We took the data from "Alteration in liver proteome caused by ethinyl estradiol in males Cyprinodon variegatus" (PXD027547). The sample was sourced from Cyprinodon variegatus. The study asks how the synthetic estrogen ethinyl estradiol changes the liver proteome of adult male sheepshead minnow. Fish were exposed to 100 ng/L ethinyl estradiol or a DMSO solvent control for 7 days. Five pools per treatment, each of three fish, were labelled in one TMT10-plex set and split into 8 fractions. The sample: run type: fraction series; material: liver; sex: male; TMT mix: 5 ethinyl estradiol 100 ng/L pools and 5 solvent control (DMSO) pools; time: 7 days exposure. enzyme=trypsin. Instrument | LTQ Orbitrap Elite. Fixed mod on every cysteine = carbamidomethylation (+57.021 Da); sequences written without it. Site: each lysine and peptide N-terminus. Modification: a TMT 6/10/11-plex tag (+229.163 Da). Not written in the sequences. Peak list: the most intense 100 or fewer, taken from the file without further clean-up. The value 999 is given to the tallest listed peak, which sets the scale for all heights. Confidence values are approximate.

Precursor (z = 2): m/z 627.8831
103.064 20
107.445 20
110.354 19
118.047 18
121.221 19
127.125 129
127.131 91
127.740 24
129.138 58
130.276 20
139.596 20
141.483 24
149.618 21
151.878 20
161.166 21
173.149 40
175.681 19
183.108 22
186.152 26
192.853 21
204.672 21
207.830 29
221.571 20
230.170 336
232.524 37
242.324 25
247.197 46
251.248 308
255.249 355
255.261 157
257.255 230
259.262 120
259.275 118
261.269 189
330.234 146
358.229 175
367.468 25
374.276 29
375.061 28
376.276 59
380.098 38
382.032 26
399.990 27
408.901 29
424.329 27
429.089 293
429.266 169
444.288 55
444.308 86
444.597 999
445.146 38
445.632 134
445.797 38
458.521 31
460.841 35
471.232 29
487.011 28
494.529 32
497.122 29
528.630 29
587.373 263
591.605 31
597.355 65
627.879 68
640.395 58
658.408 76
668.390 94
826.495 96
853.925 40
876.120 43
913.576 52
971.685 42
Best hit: QAPAAPNK
Certainty: 0.95
Next best: none in contention
PTMs: only the fixed ones
Chemical formula: C50[13C]8H97N13[15N]2O15
Precursor mass error: +1.5 ppm
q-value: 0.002
Specificity: one end was not made by the enzyme
Order not fixed by the main ion series: P3-A4, P6-N7
Annotated peaks: 230.170 is cleaved tag, 587.373 is y3, 358.229 is b1, 429.266 is b2, 330.234 is a1, 127.125 is reporter ion, 826.495 is y6, 668.390 is b5, 127.131 is reporter ion, 658.408 is y4, 627.879 is parent^2, 597.355 is b4, 376.276 is y1, 640.395 is y4-H2O, 129.138 is reporter ion